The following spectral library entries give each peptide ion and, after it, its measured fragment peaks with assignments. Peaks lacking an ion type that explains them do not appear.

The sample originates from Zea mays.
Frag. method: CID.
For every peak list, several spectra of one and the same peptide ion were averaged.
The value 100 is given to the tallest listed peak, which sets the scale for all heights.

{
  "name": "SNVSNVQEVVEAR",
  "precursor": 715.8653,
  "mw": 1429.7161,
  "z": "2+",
  "mzs": [375.192,474.259,573.325,584.263,601.285,615.318,702.368,707.347,830.424,929.490,1043.532,1130.565],
  "intensities": [18,29,33,25,24,16,27,36,100,32,35,56],
  "ann": ["y3+","y4+","y5+","b6-NH3+","b6+","y11++","y6+","parent-NH3++","y7+","y8+","y9+","y10+"]
}
Confidence: secure

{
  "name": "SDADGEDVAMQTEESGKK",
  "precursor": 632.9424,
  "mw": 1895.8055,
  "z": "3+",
  "mzs": [389.121,401.164,548.294,661.805,677.330,690.214,726.319,754.832,771.275,778.379,789.289,812.346,812.850,838.866,847.874,860.321,889.411,905.383,906.442,907.434,1037.480,1108.523],
  "intensities": [18,12,26,28,24,25,19,61,13,44,17,67,95,24,100,25,19,22,48,16,37,33],
  "ann": ["b4+","internal GEDV","y5+","y12++","y6+","b7+","y13++","y14++","b8-H2O+","y7+","b8+","y15++","y15++ isotope","y16-H2O++","y16++","b9+","y8-NH3+","y17++","y8+","y8+ isotope","y9+","y10+"]
}
Confidence: secure

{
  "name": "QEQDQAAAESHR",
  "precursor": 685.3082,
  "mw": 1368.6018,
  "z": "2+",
  "mzs": [312.170,369.134,399.202,426.200,426.696,435.207,483.175,484.159,492.720,501.186,528.243,547.744,548.236,556.749,599.280,612.215,653.295,670.316,676.785,683.252,741.352,754.290,825.325,852.383,869.410,967.409,984.436],
  "intensities": [2,9,9,2,3,3,2,11,2,7,12,2,3,4,24,12,2,32,100,17,29,7,3,4,9,2,10],
  "ann": ["y2+","b3-NH3+","y3+","y8-H2O++","y8-NH3++","y8++","b4-H2O+","b4-NH3+","y9++","b4+","y4+","y10-H2O++","y10-NH3++","y10++","y5+","b5-NH3+","y6-NH3+","y6+","parent-NH3++","b6-NH3+","y7+","b7-NH3+","b8-NH3+","y8-NH3+","y8+","y9-NH3+","y9+"]
}
Confidence: secure

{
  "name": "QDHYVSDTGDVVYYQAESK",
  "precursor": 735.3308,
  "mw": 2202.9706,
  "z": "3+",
  "mzs": [434.217,544.209,550.710,559.715,562.274,600.241,609.248,643.276,658.779,725.333,730.309,845.335,846.326,888.398,946.377,987.466,1101.407,1118.425,1217.492],
  "intensities": [13,11,11,47,18,9,29,13,11,59,8,13,8,100,9,51,9,42,19],
  "ann": ["y4+","b4+","b10-H2O++","b10++","y5+","b11-H2O++","b11++","b5+","b12++","y6+","b6+","b7+","b7+ isotope","y7+","b8+","y8+","b10-NH3+","b10+","b11+"]
}
Confidence: secure